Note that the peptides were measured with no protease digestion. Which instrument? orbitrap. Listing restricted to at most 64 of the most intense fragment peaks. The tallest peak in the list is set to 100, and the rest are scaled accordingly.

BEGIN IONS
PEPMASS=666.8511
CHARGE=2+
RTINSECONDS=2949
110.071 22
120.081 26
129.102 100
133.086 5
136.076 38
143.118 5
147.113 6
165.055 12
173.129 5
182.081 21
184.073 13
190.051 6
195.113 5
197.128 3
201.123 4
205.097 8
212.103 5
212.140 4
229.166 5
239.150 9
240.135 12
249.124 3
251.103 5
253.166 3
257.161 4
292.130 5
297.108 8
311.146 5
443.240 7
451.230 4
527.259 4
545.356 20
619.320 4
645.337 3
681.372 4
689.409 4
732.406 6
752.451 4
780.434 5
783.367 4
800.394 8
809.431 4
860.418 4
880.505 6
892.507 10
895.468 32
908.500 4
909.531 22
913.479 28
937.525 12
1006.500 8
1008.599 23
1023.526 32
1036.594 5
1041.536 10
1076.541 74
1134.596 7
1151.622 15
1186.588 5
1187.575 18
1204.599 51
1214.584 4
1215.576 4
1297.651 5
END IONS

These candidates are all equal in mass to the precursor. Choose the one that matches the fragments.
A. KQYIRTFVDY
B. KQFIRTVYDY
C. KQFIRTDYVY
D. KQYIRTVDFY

The answer is KQYIRTFVDY, option A. Matches (b and y ions) = 11 for A, 7 for B, 5 for C and 8 for D.

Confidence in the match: 99%
Marked peaks: 120.08 F immonium | 136.08 Y immonium | 182.08 y1 | 229.17 a2 | 239.15 b2-H2O | 240.14 b2-NH3 | 249.12 TF internal | 257.16 b2 | 292.13 QY internal | 297.11 y2 | 689.41 b5 | 783.37 y6-NH3 | 800.39 y6 | 895.47 y7-H2O | 909.53 a7 | 913.48 y7 | 937.53 b7 | 1008.60 a8 | 1036.59 b8 | 1076.54 y8 | 1134.60 b9-NH3 | 1151.62 b9 | 1186.59 y9-H2O | 1187.58 y9-NH3 | 1204.60 y9